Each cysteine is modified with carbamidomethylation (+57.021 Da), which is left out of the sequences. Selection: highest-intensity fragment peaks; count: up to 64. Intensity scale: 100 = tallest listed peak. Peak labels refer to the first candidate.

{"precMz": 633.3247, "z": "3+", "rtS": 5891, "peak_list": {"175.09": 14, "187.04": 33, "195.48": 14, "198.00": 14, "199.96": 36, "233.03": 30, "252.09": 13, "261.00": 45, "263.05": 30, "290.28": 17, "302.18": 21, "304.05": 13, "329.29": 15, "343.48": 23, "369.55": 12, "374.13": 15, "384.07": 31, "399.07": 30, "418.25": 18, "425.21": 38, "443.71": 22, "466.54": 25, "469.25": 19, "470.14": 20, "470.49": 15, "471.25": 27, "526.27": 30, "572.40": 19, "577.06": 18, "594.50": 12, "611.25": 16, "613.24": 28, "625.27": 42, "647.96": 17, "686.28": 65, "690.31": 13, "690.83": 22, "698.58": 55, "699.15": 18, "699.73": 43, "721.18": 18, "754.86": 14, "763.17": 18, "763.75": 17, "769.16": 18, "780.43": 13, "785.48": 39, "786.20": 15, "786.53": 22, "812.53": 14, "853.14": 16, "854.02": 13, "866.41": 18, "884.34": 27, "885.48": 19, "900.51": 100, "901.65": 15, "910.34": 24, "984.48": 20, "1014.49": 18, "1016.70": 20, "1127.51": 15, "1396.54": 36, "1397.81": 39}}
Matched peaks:
175.09 y(1) +R
425.21 y(3) +HL
572.40 y(4) +F
686.28 y(5) +N
785.48 y(6) +V
900.51 y(7) +N[+0.9840]
1127.51 y(9) +NL
1396.54 y(12) +PGD
698.58 y(12)^2
466.54 y(12)^3
763.17 y(13)^2 +K
884.34 y(15)^2 +EL
261.00 b(2) +ME
374.13 b(3) +L
443.71 b(8)^2
233.03 a(2)
901.65 y(7) isotope
Putative peptide: MELKPGDNLN[+0.9840]VNFHLR (0.95)
Elemental formula: C83H132N24O25S; Precursor mass error: +0.3 ppm; Intensity explained: 37%; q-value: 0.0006; From protein: Complement C3 (C3, P01027); Position in protein: 463-478; Organism: Mus musculus; Neutral mass: 1896.952 Da; Order not shown by the fragments: P5-D7, H14-L15

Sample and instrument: The material is from Mus musculus. The protease used was trypsin. Fragments were measured at unit resolution, so match them within 0.5 m/z.